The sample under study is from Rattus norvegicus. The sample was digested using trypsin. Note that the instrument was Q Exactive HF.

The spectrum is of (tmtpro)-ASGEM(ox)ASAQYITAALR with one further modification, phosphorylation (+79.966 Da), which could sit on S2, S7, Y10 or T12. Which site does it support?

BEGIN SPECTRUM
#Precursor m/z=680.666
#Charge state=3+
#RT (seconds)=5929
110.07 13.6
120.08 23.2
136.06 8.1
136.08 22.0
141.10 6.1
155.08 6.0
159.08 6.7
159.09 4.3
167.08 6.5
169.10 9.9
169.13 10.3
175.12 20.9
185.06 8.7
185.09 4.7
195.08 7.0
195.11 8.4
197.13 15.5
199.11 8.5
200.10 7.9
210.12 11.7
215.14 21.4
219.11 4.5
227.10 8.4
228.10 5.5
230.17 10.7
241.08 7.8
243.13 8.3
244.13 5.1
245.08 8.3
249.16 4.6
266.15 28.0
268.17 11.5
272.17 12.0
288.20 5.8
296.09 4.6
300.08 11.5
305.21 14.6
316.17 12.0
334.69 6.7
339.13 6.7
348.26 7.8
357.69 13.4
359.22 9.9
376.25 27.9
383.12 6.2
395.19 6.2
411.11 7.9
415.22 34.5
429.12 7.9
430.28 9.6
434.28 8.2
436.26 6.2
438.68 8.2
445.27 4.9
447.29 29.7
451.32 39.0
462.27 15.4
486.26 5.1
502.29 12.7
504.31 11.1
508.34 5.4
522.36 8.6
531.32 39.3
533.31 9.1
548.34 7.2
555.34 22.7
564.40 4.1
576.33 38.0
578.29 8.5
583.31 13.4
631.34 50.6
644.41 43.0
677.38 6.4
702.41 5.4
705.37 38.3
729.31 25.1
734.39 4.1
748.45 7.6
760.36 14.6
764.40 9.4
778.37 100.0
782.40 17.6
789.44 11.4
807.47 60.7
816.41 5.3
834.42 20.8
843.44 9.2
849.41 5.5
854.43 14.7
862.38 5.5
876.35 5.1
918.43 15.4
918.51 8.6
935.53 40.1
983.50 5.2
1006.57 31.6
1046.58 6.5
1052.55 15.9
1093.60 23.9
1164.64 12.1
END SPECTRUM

Putting the modification on S2 matches b4 at 729.31, y10 at 1093.60 and y11 at 1164.64; putting it on S7 does not. The assignment to S2 agrees with y7 at 807.47, y8 at 935.53 and y9 at 1006.57, while the assignment to Y10 does not. A fit to y6 at 644.41, y7 at 807.47 and y8 at 935.53 is obtained with S2 and not with T12. The peptide is (tmtpro)-AS(ph)GEM(ox)ASAQYITAALR, with the modification on S2.

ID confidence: 99%
Peak assignments: y1 +R (175.12) | y2 +L (288.20) | y4 +AA (430.28) | y5 +T (531.32) | y6 +I (644.41) | y7 +Y (807.47) | y8 +Q (935.53) | y9 +A (1006.57) | y10 +S (1093.60) | y11 +A (1164.64) | b1 +(tmtpro)-A (376.25) | b4 +S(ph)GE (729.31) | b5 +M(ox) (876.35) | y8-NH3 (918.51) | b2-H3PO4 (445.27) | b3-H3PO4 (502.29) | b4-H3PO4 (631.34) | b5-H3PO4 (778.37) | b6-H3PO4 (849.41) | a1 (348.26) | internal-TAA (244.13) | imm. Y (136.08) | intact tag (305.21)